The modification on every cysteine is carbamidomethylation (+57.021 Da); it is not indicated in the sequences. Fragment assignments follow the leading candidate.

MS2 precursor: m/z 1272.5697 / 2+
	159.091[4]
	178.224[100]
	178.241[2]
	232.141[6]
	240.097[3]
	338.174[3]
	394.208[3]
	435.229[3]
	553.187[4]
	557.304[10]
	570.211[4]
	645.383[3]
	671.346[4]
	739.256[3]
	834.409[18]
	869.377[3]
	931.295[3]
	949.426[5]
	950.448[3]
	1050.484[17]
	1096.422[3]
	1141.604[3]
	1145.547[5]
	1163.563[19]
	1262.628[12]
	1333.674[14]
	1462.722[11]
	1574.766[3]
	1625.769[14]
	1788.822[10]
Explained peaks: y2 +GR 232.141, y5 +PVE 557.304, y6 +N 671.346, y7 +Y 834.409, y8 +D 949.426, y9 +T 1050.484, y10 +I 1163.563, y11 +V 1262.628, y12 +A 1333.674, y13 +E 1462.722, y14 +Y 1625.769, y15 +Y 1788.822, y10-H2O 1145.547, y16-NH3++ 950.448, b6-NH3 739.256, int. PDDNQ 570.211, W immonium 159.091
Hits:
  WPDDNQYYEAVITDYNPVEGR (high, 99%)
Mods: none; Monoisotopic mass: 2543.1241 Da; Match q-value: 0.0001; Protein match: Protein EMSY-LIKE 3 (EML3, F4K2F0); Residues: 231-251

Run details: Origin (species): Arabidopsis thaliana. Conditions of this sample: strain: Col-0; method: IP-MS, 140 min gradient, Orbitrap. Cleavage enzyme: trypsin. Ions fragmented via HCD.